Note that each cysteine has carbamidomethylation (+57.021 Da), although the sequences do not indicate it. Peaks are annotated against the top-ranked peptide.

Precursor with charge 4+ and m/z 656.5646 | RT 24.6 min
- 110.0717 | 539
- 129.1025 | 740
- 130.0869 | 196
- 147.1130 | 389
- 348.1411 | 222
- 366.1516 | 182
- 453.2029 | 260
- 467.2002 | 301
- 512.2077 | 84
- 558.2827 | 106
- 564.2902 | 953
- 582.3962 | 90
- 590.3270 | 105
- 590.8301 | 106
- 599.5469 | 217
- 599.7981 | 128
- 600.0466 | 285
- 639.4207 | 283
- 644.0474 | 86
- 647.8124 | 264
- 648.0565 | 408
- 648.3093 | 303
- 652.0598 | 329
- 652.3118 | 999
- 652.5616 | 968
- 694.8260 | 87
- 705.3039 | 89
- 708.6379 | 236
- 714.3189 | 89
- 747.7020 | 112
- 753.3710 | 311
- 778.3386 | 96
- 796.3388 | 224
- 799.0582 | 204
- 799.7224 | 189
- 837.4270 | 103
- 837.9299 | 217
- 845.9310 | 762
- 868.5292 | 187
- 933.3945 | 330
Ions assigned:
mz,ion
110.0717,imm(H)
129.1025,y1-H2O
130.0869,y1-NH3
147.1130,y1
348.1411,b3-H2O
366.1516,b3
467.2002,b4
512.2077,internal PGNQD
564.2902,y16^3
582.3962,y5
590.3270,y11^2
590.8301,y11^2 13C
599.5469,y23^4
599.7981,y23^4 13C
600.0466,y23^4 13C2
639.4207,y6
652.0598,prec-H2O^4
652.3118,prec-NH3^4
652.5616,prec-NH3^4 13C
753.3710,y22^3
796.3388,b8
799.0582,y23^3
845.9310,y16^2
868.5292,y8
933.3945,b9
Putative IDs:
1) NNHTNGTGHPGNQDSSHTQGPPLKK (90%)
PTMs: none
Chemical formula: C107H167N39O39
Backbone bonds with an ion: 10 of 24
Protein: Cyclin-dependent kinase 8 (CDK8, P49336)

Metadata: Species sampled: Homo sapiens. Peptide fragmentation: HCD.